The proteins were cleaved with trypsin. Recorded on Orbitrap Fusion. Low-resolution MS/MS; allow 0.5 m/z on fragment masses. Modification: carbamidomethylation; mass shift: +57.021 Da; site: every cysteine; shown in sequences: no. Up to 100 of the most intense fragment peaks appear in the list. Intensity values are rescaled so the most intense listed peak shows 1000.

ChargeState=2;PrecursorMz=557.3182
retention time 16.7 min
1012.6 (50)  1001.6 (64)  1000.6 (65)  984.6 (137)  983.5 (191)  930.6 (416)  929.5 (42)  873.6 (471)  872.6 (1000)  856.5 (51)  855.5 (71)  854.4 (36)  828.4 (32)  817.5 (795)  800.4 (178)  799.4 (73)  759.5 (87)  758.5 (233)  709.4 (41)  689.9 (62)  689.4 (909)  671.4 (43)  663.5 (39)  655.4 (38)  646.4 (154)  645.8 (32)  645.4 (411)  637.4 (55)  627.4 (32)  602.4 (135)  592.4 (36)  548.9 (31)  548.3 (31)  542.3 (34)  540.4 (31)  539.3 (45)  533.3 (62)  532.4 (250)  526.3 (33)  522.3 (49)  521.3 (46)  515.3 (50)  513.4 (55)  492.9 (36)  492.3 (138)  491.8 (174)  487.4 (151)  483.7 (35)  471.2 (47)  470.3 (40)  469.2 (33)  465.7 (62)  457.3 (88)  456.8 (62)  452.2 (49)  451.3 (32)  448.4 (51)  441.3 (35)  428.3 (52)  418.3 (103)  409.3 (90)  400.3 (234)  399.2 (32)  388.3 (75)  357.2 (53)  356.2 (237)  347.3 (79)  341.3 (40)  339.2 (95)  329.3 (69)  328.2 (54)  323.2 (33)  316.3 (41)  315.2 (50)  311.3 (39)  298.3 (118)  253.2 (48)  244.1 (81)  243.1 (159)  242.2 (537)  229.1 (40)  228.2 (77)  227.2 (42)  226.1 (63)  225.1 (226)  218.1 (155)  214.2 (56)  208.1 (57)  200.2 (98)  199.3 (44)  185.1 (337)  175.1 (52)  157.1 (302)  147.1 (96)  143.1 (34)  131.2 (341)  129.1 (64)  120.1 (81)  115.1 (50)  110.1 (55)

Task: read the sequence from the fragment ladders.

Precursor at m/z 557.3182 and 2+, hence neutral mass 1112.622 Da.

The y series is read from the C-terminus and starts from water plus a proton (19.018):
y1 147.1: +128.1 = K/Q
y2 218.1: +71.0 = A
y3 347.3: +129.2 = E
y4 418.3: +71.0 = A
y5 532.4: +114.1 = N
y6 645.4: +113.0 = L/I
y7 758.5: +113.1 = L/I
y8 872.6: +114.1 = N
y9 1000.6: +128.0 = K/Q
Last y -> MH+ (whole peptide): 113.0 = L/I

b series, reading in from the N-terminus, initial value a proton (1.007):
b2 242.2: +241.2 = possibly K/Q + L/I (order not shown)
b3 356.2: +114.0 = N
b4 469.2: +113.0 = L/I

The peptide matched here is IQNILNAEAK; its mass is calculated as 1112.619 Da. Caveat: nothing in these steps tells L from I or K from Q.

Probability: 99%
Annotation:
mz,ion
147.1,y1
218.1,y2
347.3,y3
418.3,y4
532.4,y5
645.4,y6
758.5,y7
872.6,y8
1000.6,y9
242.2,b2
356.2,b3
469.2,b4
129.1,y1-H2O
200.2,y2-H2O
329.3,y3-H2O
400.3,y4-H2O
515.3,y5-NH3
627.4,y6-H2O
855.5,y8-NH3
983.5,y9-NH3
491.8,y9-H2O++
225.1,b2-NH3
339.2,b3-NH3
451.3,b4-H2O
452.2,b4-NH3
214.2,a2
328.2,a3
441.3,a4
357.2,b3 isotope
533.3,y5 isotope
759.5,y7 isotope
873.6,y8 isotope
984.6,y9-NH3 isotope